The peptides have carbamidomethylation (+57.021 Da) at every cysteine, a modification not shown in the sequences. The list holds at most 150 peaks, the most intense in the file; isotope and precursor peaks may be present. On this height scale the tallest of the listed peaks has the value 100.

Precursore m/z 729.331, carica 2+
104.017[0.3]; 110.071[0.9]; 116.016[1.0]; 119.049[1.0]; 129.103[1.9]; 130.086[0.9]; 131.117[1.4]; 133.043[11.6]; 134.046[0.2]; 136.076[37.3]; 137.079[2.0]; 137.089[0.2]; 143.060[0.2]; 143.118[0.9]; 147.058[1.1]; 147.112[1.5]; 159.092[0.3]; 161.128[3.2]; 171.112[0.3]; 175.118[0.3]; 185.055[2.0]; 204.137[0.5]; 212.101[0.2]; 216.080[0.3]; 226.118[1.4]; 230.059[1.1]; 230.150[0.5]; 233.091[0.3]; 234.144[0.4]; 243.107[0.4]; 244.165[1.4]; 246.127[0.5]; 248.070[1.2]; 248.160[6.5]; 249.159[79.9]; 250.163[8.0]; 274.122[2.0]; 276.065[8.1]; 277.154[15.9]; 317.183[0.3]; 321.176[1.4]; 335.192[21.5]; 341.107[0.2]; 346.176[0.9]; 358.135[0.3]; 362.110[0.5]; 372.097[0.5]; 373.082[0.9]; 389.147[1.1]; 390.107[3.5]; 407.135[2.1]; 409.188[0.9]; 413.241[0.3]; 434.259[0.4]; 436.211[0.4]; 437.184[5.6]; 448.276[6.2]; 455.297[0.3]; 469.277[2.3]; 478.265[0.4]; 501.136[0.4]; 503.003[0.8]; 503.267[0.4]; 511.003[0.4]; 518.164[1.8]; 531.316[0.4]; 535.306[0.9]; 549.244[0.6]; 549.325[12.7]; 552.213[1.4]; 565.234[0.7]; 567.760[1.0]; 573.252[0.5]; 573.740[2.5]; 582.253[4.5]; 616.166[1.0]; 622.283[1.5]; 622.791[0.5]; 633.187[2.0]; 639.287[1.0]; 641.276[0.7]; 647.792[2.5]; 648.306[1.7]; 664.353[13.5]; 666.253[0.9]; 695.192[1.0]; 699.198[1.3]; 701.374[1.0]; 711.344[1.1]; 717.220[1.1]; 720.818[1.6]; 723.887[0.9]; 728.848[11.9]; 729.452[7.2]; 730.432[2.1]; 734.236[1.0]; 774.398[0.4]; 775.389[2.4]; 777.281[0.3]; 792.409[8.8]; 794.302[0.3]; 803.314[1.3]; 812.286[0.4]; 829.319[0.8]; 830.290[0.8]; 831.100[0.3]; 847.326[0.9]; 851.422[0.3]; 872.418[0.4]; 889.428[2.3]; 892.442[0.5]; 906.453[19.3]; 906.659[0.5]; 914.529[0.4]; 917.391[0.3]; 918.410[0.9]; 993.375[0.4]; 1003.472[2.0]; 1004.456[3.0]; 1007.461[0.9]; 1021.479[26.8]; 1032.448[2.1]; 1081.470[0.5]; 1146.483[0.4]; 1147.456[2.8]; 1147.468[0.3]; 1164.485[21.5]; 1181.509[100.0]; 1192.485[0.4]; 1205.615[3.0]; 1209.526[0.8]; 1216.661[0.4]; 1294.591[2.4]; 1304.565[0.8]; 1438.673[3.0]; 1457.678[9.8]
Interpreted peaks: none
Interpretation: unassigned
Neutral mass: 1456.647 Da

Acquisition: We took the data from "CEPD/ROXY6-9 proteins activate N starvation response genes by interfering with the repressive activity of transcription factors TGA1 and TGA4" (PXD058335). Source organism: Arabidopsis thaliana. The sample: strain: Col-0; material: root; treatment: biotin 150 µM, 1 h; extract: streptavidin pull-down of biotinylated proteins. Proteins were proteolysed with trypsin. The data come from Q Exactive HF. The software merged each recognised isotope cluster into one peak at charge 1.